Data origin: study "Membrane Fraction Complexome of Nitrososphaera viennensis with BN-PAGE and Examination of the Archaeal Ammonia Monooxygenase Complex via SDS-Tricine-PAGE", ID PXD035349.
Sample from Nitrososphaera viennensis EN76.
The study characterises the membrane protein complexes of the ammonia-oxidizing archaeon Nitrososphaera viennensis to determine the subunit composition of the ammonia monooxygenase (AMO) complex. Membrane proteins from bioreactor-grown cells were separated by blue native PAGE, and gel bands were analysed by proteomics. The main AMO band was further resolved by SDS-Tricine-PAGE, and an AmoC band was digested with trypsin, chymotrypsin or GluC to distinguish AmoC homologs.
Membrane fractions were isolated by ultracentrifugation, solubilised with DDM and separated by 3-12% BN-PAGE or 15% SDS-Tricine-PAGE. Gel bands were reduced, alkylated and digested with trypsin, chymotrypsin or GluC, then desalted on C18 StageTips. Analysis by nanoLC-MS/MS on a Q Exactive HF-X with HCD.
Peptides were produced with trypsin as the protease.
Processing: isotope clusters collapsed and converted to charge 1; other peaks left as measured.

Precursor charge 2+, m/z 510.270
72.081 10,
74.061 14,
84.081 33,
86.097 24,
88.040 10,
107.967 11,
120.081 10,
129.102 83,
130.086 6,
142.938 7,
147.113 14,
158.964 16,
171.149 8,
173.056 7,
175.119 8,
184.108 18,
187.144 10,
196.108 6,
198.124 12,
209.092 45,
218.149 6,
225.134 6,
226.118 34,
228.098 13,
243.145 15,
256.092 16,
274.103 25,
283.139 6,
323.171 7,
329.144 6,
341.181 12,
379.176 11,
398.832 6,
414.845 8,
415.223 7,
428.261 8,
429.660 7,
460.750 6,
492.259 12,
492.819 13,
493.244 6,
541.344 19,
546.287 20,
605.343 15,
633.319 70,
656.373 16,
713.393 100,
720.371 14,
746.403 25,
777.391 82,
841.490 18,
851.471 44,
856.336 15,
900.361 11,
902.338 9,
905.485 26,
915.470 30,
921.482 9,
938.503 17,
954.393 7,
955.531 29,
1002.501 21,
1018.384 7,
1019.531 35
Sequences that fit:
  NKGDLLGM[Oxidation]R (0.99)
Formula: C41H74N14O14S | Calculated mass: 1018.5230 Da | Matched intensity: 41% | Cleavages seen: 7 of 8 | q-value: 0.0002 | Taxon: Nitrososphaera viennensis | Neutral mass: 1018.525 Da | Order not fixed by the main ion series: G7-M8
Fragment annotation:
84.081	immonium K-NH3
86.097	immonium L/I
88.040	immonium D
175.119	y(1)
225.134	b(2)-H2O
226.118	b(2)-NH3
243.145	b(2)
283.139	b(3)-NH3
341.181	b(7)-NH3++
379.176	y(3)
428.261	y(4)-CH4SO
492.259	y(4)
541.344	y(5)-CH4SO
605.343	y(5)
656.373	y(6)-CH4SO
713.393	y(7)-CH4SO
720.371	y(6)
777.391	y(7)
841.490	y(8)-CH4SO
905.485	y(8)
1019.531	precursor